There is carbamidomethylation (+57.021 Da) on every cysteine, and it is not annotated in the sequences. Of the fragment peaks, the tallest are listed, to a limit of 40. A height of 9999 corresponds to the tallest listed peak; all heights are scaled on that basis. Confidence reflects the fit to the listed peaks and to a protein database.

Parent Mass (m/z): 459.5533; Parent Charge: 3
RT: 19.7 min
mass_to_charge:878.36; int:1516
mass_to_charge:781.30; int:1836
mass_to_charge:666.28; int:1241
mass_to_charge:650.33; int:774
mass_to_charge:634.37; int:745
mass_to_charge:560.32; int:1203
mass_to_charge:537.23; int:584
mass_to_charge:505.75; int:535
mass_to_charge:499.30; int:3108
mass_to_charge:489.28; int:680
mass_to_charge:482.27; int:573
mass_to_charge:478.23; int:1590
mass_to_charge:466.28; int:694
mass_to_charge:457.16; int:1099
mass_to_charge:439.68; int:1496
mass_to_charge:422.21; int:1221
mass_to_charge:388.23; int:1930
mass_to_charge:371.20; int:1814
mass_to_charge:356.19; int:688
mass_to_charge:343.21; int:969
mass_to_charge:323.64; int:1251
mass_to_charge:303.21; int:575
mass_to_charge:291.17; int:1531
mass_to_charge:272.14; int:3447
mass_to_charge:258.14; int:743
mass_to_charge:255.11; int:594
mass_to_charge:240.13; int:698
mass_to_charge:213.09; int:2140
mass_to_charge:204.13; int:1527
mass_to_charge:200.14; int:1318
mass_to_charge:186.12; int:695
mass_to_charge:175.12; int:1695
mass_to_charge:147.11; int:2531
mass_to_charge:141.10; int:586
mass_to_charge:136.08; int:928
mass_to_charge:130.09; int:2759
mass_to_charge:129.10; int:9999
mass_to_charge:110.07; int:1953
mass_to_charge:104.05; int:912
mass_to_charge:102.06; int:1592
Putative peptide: RDVKPDEDMSGK - 0.99
Chemical formula: C55H93N17O22S
Calculated monoisotopic mass: 1375.6402 Da
Precursor error: -1.5 ppm
Intensity explained: 74%
Backbone bonds with an ion: 10 of 11
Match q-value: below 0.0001
Protein: Sickle tail protein homolog (KIAA1217, Q5T5P2)
Protein positions: 371-382
Observed mass: 1375.638 Da
Order not fixed by the main ion series: R1-D2
Peak labels: 129.10: y1-H2O; 272.14: b2; 499.30: b4; 130.09: y1-NH3; 147.11: y1; 213.09: int. PD; 781.30: y7; 371.20: b3; 102.06: immonium E; 478.23: b8^2+; 291.17: y3; 204.13: y2; 878.36: y8; 439.68: y8^2+; 666.28: y6; 422.21: y4; 457.16: int. PDED; 343.21: a3; 104.05: immonium M; 186.12: y2-H2O; 356.19: b6^2+; 255.11: b2-NH3; 537.23: y5; 482.27: b4-NH3

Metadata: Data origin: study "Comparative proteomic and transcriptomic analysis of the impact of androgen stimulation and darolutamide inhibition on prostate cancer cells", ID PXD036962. Organism(s): Homo sapiens. Conditions of this sample: strain: VCaP; material: prostate cancer cell line. The protease here was trypsin. Instrument used: Q Exactive Plus. Fragmentation used: HCD.